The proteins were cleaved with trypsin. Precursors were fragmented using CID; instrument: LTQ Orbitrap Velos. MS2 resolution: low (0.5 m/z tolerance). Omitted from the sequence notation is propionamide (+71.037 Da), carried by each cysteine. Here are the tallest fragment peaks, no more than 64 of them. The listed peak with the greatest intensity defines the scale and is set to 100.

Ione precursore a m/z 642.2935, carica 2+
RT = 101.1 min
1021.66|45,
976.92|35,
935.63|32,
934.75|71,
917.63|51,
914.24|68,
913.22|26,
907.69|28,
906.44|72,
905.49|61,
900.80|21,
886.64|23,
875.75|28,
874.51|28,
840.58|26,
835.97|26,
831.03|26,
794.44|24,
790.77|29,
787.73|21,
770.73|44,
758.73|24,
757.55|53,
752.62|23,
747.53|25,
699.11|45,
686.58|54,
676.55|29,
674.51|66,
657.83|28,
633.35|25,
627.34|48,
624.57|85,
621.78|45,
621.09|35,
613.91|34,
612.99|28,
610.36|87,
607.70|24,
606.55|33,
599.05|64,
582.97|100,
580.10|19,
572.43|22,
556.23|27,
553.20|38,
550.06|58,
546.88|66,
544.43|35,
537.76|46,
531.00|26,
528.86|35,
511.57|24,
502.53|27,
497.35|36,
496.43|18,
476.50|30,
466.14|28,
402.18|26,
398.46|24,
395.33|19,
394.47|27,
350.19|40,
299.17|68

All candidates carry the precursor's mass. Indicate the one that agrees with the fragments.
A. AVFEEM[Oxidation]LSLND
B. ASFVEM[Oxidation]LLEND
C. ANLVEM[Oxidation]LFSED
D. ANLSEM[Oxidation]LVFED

Answer: C

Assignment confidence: confident, 99%
Peak annotations:
  610.36 y5
  934.75 b8
  299.17 b3
  674.51 b6
  757.55 y6
  1021.66 b9
  350.19 y3
  497.35 y4
  935.63 b8 13C
  633.35 parent-H2O++
  398.46 b4
  758.73 y6 13C
  886.64 y7
  787.73 b7